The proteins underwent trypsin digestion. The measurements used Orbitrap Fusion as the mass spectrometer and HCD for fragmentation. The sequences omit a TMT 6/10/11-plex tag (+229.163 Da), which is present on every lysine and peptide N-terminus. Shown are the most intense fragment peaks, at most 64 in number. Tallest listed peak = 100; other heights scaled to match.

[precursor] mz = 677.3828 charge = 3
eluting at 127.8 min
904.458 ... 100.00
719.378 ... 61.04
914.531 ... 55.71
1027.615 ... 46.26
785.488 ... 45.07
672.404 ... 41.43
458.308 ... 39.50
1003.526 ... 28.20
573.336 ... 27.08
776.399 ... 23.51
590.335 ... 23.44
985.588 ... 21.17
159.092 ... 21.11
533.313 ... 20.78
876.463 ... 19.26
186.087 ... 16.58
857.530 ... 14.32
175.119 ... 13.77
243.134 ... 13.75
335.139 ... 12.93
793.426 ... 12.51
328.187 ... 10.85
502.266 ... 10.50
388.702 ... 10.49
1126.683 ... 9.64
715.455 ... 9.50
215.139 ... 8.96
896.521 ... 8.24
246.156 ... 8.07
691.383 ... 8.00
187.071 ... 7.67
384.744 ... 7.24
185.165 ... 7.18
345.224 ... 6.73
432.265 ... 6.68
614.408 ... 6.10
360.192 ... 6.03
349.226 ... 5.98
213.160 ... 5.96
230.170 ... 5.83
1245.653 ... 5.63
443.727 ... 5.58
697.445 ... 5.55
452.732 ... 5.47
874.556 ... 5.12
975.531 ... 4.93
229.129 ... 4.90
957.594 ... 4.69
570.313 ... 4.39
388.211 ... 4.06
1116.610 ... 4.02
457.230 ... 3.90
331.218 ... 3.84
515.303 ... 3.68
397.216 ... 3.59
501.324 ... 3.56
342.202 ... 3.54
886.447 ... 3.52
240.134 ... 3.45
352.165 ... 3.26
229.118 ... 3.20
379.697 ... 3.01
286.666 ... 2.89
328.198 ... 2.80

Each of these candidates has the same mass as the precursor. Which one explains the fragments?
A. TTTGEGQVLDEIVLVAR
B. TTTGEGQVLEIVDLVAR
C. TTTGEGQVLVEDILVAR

B, that is, TTTGEGQVLEIVDLVAR.

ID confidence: near certain, 99%
Annotated peaks:
m/z 904.458: b7
m/z 719.378: b5
m/z 914.531: y8
m/z 1027.615: y9
m/z 785.488: y7
m/z 672.404: y6
m/z 458.308: y4
m/z 1003.526: b8
m/z 573.336: y5
m/z 776.399: b6
m/z 590.335: b4
m/z 533.313: b3
m/z 876.463: a7
m/z 186.087: int. GQ
m/z 175.119: y1
m/z 243.134: int. LE
m/z 328.187: int. IVD
m/z 1126.683: y10
m/z 215.139: int. LE-CO
m/z 896.521: y8-H2O
m/z 246.156: y2
m/z 691.383: a5
m/z 187.071: int. GE
m/z 185.165: int. VL-CO
m/z 345.224: y3
m/z 432.265: b2
m/z 213.160: int. VL
m/z 230.170: tag ion
m/z 1245.653: b10
m/z 975.531: a8
m/z 229.129: y2-NH3
m/z 1116.610: b9
m/z 457.230: int. EIVD
m/z 331.218: b1
m/z 515.303: b3-H2O
m/z 342.202: int. VLE
m/z 886.447: b7-H2O
m/z 229.118: int. DL
m/z 328.198: y3-NH3